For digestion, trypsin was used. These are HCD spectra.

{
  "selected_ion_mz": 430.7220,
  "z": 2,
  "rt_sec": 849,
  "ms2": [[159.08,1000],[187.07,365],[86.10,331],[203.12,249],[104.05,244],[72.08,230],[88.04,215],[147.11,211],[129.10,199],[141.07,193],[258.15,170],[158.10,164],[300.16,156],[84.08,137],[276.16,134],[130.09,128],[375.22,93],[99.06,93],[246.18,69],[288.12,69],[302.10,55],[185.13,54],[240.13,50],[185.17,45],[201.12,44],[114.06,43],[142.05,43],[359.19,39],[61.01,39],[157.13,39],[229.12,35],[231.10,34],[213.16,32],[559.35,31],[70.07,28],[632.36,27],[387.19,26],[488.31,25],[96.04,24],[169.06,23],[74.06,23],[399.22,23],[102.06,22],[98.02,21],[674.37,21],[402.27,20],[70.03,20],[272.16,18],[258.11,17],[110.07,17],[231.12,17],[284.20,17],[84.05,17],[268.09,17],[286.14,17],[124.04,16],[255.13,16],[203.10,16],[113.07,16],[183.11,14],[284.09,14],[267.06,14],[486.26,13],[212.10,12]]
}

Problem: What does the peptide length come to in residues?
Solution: Number of residues: 8.

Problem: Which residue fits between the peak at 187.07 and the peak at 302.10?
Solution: Observed 115.03, residue mass 115.03, matched to aspartate (D).

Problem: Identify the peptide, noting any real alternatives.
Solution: DADALVEK
Confidence in the match: confident, 99%

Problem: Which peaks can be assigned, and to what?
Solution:
- imm V, 72.08
- imm E-H2O, 84.05
- imm K-NH3, 84.08
- imm L/I, 86.10
- a1, 88.04
- imm E, 102.06
- y1-H2O, 129.10
- y1-NH3, 130.09
- y1, 147.11
- int(AL-CO), 157.13
- a2, 159.08
- b2-H2O, 169.06
- int(AL), 185.13
- int(LV-CO), 185.17
- b2, 187.07
- int(VE-CO), 201.12
- int(LV), 213.16
- int(VE), 229.12
- int(ADA), 258.11
- y2-H2O, 258.15
- y2, 276.16
- b3-H2O, 284.09
- int(ALV), 284.20
- int(DAL), 300.16
- b3, 302.10
- y3, 375.22
- int(DALV), 399.22
- y4, 488.31
- y5, 559.35
- y6, 674.37